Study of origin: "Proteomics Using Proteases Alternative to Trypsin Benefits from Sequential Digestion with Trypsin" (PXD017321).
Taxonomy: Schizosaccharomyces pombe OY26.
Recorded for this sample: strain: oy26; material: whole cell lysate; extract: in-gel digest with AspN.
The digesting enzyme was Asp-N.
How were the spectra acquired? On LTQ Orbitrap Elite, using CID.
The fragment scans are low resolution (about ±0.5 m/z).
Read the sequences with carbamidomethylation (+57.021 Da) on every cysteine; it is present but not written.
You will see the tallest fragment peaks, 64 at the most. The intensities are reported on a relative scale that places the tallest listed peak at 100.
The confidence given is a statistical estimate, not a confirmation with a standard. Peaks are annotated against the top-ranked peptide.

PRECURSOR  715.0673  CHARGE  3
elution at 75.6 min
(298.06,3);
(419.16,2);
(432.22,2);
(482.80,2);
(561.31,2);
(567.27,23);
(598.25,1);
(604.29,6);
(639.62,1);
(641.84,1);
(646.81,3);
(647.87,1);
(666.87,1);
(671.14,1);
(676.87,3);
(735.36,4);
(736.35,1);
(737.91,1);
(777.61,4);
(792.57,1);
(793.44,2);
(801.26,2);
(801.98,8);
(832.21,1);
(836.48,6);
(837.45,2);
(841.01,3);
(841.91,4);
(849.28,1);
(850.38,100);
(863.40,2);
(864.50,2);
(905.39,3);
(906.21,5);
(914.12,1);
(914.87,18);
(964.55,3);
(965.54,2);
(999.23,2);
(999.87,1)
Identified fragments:
mz,ion
850.38,y15++
567.27,y15+++
914.87,y16++
836.48,y7
841.01,y15-H2O++
298.06,b3-H2O
676.87,y18+++
964.55,y8
Best match: DSIEPPARPTDKPLRLPLQ (fairly confident, 90%)
Mods: none
Molecular formula: C95H159N27O29
Share of listed intensity explained: 68%
Neutral mass: 2142.180 Da